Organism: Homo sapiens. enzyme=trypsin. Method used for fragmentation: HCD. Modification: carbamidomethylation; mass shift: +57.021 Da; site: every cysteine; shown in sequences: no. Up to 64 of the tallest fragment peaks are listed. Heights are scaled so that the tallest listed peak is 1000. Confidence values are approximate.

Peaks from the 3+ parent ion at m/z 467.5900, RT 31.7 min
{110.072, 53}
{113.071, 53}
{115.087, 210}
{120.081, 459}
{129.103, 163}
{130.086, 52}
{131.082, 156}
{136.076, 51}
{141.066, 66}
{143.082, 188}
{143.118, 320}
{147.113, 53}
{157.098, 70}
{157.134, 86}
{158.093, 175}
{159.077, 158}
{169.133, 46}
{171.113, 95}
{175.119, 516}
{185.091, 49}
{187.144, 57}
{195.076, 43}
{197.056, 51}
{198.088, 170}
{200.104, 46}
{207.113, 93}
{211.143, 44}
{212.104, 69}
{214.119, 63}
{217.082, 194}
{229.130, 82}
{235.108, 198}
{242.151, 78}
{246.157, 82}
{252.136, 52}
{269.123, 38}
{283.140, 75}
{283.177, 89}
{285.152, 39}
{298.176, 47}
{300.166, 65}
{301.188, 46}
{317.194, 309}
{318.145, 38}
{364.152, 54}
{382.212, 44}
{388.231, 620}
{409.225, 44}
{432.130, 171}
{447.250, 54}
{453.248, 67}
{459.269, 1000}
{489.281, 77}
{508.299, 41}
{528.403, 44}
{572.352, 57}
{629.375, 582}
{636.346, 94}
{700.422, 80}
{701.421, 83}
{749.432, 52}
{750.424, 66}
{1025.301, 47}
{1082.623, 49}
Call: GTGIAAQ(deam)TAGIAAAAR - 0.90; GTGIAAQTAGIAAAAR picked at isotope +1 - 0.05
Calculated mass: 1399.7419 Da | Share of listed intensity explained: 61% | Source protein: Small ribosomal subunit protein uS11m (MRPS11, P82912) | Protein's organism: Homo sapiens | Precursor neutral mass: 1399.748 Da | Order not fixed by the main ion series: G1-T2, G3-A9
Interpreted peaks, assuming the first: 459.27 (y5) | 388.23 (y4) | 629.38 (y7) | 175.12 (y1) | 143.12 (internal GI-CO) | 317.19 (y3) | 115.09 (internal AA-CO) | 143.08 (internal AA) | 158.09 (y1-NH3) | 198.09 (b3-H2O) | 159.08 (b2) | 131.08 (a2) | 171.11 (internal GI) | 229.13 (y2-NH3) | 246.16 (y2) | 242.15 (internal GIA) | 453.25 (b6-H2O) | 141.07 (b2-H2O) | 300.17 (y3-NH3) | 214.12 (internal AAA) | 572.35 (y6) | 382.21 (b5-H2O)